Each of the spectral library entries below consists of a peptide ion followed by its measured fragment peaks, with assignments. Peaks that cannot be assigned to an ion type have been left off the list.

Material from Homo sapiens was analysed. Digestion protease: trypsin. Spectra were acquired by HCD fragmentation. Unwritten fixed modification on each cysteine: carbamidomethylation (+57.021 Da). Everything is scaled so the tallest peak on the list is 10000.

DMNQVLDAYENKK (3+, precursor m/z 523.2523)
-----
129.103,3365 y1-H2O
130.087,1453 y1-NH3
136.076,3556 Y immonium
147.113,2312 y1
219.080,10000 a2
247.075,1621 b2
342.178,2125 internal NQV
389.252,1215 y3
518.299,1639 y4
681.359,1912 y5
752.393,2409 y6
850.401,685 y7-NH3
867.424,4006 y7
980.507,3476 y8
1079.572,1909 y9
-----
Chance of being right: 99%

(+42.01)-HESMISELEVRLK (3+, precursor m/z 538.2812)
-----
102.055,5884 E immonium
129.101,798 y1-H2O
130.086,677 y1-NH3
147.112,1099 y1
152.082,2297 a1
189.086,1129 internal ES-CO
199.071,1365 internal ES-H2O
201.123,766 internal IS
217.082,2188 internal ES
291.109,3511 b2-H2O
309.118,1382 b2
313.702,814 y5-H2O(2+)
355.150,677 b6-H2O(2+)
378.140,1965 b3-H2O
379.252,2063 y6(2+)
396.151,2759 b3
416.298,1270 y3
443.773,893 y7(2+)
487.284,1772 y8(2+)
498.300,676 internal LEVR
509.183,5288 b4-H2O
515.366,6021 y4
527.192,5786 b4
532.282,3247 precursor-H2O(3+)
622.264,2350 b5-H2O
626.395,929 y5-H2O
640.271,2551 b5
644.411,10000 y5
652.865,859 y11(2+)
709.305,2629 b6-H2O
727.307,1274 b6
757.492,8394 y6
838.337,3416 b7-H2O
856.352,2695 b7
868.520,1157 y7-H2O
886.535,3843 y7
955.559,1080 y8-H2O
973.566,6489 y8
-----
Chance of being right: 99%

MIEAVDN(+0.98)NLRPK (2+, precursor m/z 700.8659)
-----
129.103,195 y1-H2O
201.088,558 internal EA
217.138,10000 a2
226.155,184 y2-H2O
243.135,582 internal IE
244.166,1588 y2
245.133,3982 b2
282.147,251 internal EAV-H2O
300.157,303 internal EAV
314.171,584 internal IEA
374.176,2559 b3
384.237,105 internal NLR
400.268,826 y3
413.240,114 internal IEAV
415.184,225 internal EAVD
417.218,229 a4
445.213,1896 b4
478.763,297 y8(2+)
499.266,248 internal N(+0.98)NLR
513.352,755 y4
514.282,682 y9(2+)
544.281,207 b5
569.797,887 y10-H2O(2+)
578.804,1869 y10(2+)
610.370,210 y5-NH3
627.397,2047 y5
635.345,791 y11(2+)
659.312,122 b6
691.860,397 precursor-H2O(2+)
725.398,261 y6-NH3
742.424,2861 y6
839.442,233 y7-H2O
857.451,5029 y7
938.513,118 y8-H2O
939.501,234 y8-NH3
956.520,3452 y8
1009.541,121 y9-H2O
1010.539,396 y9-NH3
1027.557,3823 y9
1138.592,1181 y10-H2O
1139.579,859 y10-NH3
1156.601,5054 y10
-----
Chance of being right: 99%

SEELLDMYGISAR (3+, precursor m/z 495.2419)
-----
136.076,7197 Y immonium
143.118,722 internal GI-CO
158.092,374 y1-NH3
171.112,247 internal GI
175.119,1338 y1
189.087,948 a2
199.071,186 b2-H2O
215.139,442 internal EL-CO
217.082,1554 b2
229.119,225 internal LD
243.132,419 internal EL
246.156,385 y2
316.162,544 y3-NH3
328.114,264 b3-H2O
333.188,3298 y3
333.682,365 y6(2+)
342.201,412 internal LLD
346.125,1876 b3
431.212,200 a4
441.199,297 b4-H2O
446.272,1550 y4
459.208,1292 b4
471.246,363 internal ELLD
486.269,218 y5-NH3
503.294,10000 y5
554.282,251 b5-H2O
572.294,498 b5
666.357,3552 y6
669.309,351 b6-H2O
687.326,992 b6
797.393,371 y7
818.365,378 b7
912.425,496 y8
1025.505,240 y9
-----
Chance of being right: 99%

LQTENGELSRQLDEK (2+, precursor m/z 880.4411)
-----
129.102,1038 y1-H2O
147.113,1748 y1
214.155,1206 a2
225.123,2383 b2-NH3
231.098,507 internal TE
242.150,7471 b2
258.144,2529 y2-H2O
276.155,6012 y2
325.188,764 b3-H2O
343.196,2390 b3
391.182,1924 y3
454.230,970 b4-H2O
472.237,649 b4
632.323,447 y5
644.822,632 y11(2+)
645.328,734 y11(2+) 13C
734.366,724 b13-NH3(2+)
742.875,737 b13(2+)
750.864,920 y13-H2O(2+)
751.368,993 y13-NH3(2+)
759.870,7356 y13(2+)
788.427,854 y6
807.382,616 b14(2+)
814.896,759 y14-H2O(2+)
815.389,2711 y14-NH3(2+)
823.896,3461 y14(2+)
858.439,1034 y7-NH3
871.439,4071 precursor-H2O(2+)
871.933,6571 precursor-NH3(2+)
875.465,1719 y7
885.431,445 b8
988.539,1941 y8
1117.585,1130 y9
1174.601,3027 y10
1256.615,982 b11
1288.648,4486 y11
1369.698,994 b12
1417.695,3170 y12
1467.726,679 b13-NH3
1484.728,4397 b13
1500.730,795 y13-H2O
1501.723,1500 y13-NH3
1518.736,10000 y13
1629.775,791 y14-NH3
-----
Chance of being right: 99%